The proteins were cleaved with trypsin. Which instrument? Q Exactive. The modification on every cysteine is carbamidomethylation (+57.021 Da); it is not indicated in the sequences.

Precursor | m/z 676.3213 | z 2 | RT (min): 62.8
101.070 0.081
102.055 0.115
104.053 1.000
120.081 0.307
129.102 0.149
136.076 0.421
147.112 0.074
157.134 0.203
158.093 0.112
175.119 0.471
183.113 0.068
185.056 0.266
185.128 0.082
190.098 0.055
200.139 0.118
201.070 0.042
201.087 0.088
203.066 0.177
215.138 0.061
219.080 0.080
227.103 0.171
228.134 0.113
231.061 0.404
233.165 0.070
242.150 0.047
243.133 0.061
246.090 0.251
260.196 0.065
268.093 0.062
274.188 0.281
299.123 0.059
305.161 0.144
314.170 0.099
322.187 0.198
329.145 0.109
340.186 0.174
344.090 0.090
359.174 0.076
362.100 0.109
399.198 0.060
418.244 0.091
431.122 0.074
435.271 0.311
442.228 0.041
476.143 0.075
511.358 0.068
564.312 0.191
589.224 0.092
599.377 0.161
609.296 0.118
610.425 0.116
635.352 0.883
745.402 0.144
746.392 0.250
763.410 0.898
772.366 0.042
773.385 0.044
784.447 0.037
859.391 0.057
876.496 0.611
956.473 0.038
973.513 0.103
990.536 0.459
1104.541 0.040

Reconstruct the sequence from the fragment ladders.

The uncharged mass of the precursor at m/z 676.3213 (2+) is 1350.628 Da.

y ladder, read from the C-terminal end, beginning with water plus a proton (19.018):
y1 175.119: +156.101 = R
y2 322.187: +147.068 = F
y3 435.271: +113.084 = L/I
y4 564.312: +129.041 = E
y5 635.352: +71.040 = A
y6 763.410: +128.058 = Q
y7 876.496: +113.086 = L/I
y8 990.536: +114.040 = N
The gap from the last y ion to the whole peptide (MH+) is 361.10, which corresponds to a stretch that the mass alone does not identify

The b series is read from the N-terminus and starts from a proton (1.007):
b2 231.061: +230.054 = a mass that would fit D + D
b3 362.100: +131.039 = M
b4 476.143: +114.043 = N
b5 589.224: +113.081 = L/I

These singly charged ions give only part of the sequence: <230.054>MNLQAELFR. Read L as L or I.

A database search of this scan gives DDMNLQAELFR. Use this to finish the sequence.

Gap 230.054 -> DD (230.054)
Whole peptide: calculated 1350.624 Da, measured 1350.628.

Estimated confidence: firm, 99%
Annotated peaks: y(1) +R 175.119, y(2) +F 322.187, y(3) +L 435.271, y(4) +E 564.312, y(5) +A 635.352, y(6) +Q 763.410, y(7) +L 876.496, y(8) +N 990.536, b(2) +DD 231.061, b(3) +M 362.100, b(4) +N 476.143, b(5) +L 589.224, y(1)-NH3 158.093, y(2)-NH3 305.161, y(3)-NH3 418.244, y(6)-H2O 745.402, y(8)-NH3 973.513, y(9)-NH3 1104.541, b(3)-H2O 344.090, a(2) 203.066, int. NL-CO 200.139, int. AE 201.087, int. EL-CO 215.138, int. NL 228.134, int. LQ 242.150, int. EL 243.133, int. MN 246.090, int. AEL 314.170, int. QAE 329.145, int. MNL 359.174, int. LQAE 442.228, immonium Q 101.070, immonium E 102.055, immonium M 104.053, immonium F 120.081